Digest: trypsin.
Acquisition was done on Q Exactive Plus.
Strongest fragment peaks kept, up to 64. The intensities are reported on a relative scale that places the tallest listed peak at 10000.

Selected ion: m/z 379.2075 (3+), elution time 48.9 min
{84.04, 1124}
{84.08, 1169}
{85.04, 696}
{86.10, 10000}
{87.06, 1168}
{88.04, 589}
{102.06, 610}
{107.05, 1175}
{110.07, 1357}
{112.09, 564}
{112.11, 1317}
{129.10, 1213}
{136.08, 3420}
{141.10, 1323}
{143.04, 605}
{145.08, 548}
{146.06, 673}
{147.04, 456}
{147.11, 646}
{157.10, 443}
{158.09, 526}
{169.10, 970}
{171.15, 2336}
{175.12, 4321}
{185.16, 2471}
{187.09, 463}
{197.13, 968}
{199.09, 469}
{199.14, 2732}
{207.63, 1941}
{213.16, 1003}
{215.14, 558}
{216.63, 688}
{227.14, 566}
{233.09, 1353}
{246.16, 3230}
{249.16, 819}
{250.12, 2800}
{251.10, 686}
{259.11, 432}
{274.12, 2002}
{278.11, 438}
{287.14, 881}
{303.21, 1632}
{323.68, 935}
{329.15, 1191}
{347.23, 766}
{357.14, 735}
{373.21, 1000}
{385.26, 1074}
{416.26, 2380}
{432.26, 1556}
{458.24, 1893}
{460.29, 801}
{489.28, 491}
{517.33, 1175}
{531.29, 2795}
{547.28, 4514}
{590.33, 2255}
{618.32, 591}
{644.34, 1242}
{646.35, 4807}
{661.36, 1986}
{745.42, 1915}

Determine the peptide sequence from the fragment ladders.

Charge 3+ and m/z 379.2075 put the neutral mass of the precursor at 1134.601 Da.

y ions in order from the C-terminus, measured from water plus a proton (19.018):
y1 175.12: +156.10 = R
y2 303.21: +128.09 = K
y3 432.26: +129.05 = E
y4 547.28: +115.02 = D
y5 646.35: +99.07 = V
y6 745.42: +99.07 = V
MH+ minus the last y ion: 390.19 = residues not identified by this step

Partial sequence: <gap 390.19>VVDEKR.

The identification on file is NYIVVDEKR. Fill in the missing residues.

390.19: NYI, 390.190 by calculation
Total: 1134.603 Da calculated, 1134.601 Da from the precursor.

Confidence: almost certain, 99%
Fragment matches: 84.04 (E-H2O immonium); 84.08 (K-NH3 immonium); 86.10 (L/I immonium); 87.06 (a1); 88.04 (D immonium); 102.06 (E immonium); 112.09 (R-NH3 immonium); 136.08 (Y immonium); 158.09 (y1-NH3); 171.15 (internal-VV-CO); 175.12 (y1); 185.16 (internal-IV-CO); 199.14 (internal-VV); 207.63 (y3-H2O++); 213.16 (internal-IV); 216.63 (y3++); 250.12 (a2); 278.11 (b2); 303.21 (y2); 323.68 (y5++); 373.21 (y6++); 432.26 (y3); 547.28 (y4); 646.35 (y5); 745.42 (y6)